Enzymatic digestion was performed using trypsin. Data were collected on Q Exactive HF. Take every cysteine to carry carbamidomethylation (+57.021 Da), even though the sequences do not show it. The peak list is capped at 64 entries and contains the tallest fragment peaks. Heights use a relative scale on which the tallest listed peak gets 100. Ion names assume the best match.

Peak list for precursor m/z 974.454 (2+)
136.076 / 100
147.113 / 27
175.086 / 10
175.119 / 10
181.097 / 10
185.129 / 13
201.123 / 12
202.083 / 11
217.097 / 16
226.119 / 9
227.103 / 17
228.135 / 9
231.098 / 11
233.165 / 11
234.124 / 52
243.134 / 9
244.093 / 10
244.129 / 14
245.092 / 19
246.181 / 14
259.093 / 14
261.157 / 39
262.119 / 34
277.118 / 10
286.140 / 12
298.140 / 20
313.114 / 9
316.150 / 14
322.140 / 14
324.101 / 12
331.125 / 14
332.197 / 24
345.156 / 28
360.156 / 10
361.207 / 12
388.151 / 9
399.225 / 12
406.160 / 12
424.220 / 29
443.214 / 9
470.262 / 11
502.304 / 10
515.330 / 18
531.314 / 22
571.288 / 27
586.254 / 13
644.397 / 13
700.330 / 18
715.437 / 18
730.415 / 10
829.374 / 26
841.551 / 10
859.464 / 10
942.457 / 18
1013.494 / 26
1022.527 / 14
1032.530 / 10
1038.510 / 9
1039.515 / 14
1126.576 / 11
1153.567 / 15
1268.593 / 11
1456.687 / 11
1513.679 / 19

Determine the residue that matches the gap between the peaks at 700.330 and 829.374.
Here the gap is 129.044, a match for glutamate (E) with its residue mass of 129.043.

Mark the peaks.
{"136.076": "Imm-Y", "147.113": "y(1)", "185.129": "int. IA", "202.083": "int. SN", "231.098": "int. TE", "234.124": "a(2)", "243.134": "int. EI", "244.093": "int. NE", "244.129": "y(2)-NH3", "245.092": "b(2)-NH3", "259.093": "int. EE", "261.157": "y(2)", "262.119": "b(2)", "277.118": "int. EF", "313.114": "int. ESN-H2O", "331.125": "int. ESN", "345.156": "b(3)-H2O", "388.151": "int. EEF-H2O", "406.160": "int. EEF", "424.220": "y(3)", "443.214": "int. AIEE", "571.288": "y(4)", "700.330": "y(5)", "829.374": "y(6)", "942.457": "y(7)", "1013.494": "y(8)", "1126.576": "y(9)", "1456.687": "y(12)"}

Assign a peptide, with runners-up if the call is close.
- NFTESNEIAIEEFYNK, 99%